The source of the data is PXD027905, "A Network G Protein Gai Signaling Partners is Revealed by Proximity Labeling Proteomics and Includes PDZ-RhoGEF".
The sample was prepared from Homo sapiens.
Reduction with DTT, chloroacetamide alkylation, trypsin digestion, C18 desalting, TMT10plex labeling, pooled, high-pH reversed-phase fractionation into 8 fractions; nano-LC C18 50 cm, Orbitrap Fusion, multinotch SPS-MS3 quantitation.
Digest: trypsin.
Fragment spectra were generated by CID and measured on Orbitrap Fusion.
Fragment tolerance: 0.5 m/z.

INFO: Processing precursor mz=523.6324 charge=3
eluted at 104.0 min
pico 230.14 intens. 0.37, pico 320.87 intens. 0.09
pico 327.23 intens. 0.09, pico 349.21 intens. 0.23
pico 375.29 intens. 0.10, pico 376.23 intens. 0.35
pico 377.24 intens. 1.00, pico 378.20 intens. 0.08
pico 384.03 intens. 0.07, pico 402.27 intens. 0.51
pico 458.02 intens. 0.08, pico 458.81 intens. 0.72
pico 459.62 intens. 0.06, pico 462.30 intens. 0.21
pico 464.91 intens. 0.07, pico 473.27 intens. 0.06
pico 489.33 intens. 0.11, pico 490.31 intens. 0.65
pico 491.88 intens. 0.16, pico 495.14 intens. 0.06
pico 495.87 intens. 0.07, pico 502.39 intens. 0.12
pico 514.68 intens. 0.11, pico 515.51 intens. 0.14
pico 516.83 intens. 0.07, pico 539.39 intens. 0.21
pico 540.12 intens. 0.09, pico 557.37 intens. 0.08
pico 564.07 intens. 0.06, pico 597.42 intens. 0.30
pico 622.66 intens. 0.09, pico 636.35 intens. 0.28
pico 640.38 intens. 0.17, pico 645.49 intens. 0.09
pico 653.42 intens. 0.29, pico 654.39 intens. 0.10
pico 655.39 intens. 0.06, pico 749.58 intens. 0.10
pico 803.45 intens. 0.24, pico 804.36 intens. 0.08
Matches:
1. [TMT6plex]-NPQAYLNYK[TMT6plex] (0.99)
Modified residues: a TMT 6/10/11-plex tag on the N-terminus and a TMT 6/10/11-plex tag on K9; Theoretical neutral mass: 1567.8764 Da; Error: -0.7 ppm; Matched intensity: 45%; Backbone bonds with an ion: 5 of 8; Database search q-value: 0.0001; Protein: General transcription factor 3C polypeptide 1 (GTF3C1, Q12789); Measured neutral mass: 1567.875 Da
Matched peaks:
376.23	y1
539.39	y2
653.42	y3
327.23	y3++
384.03	y4++
640.38	b4
320.87	b4++
803.45	b5
402.27	b5++
458.81	b6++
597.42	b8++
636.35	y3-NH3
654.39	y3 isotope
804.36	b5 isotope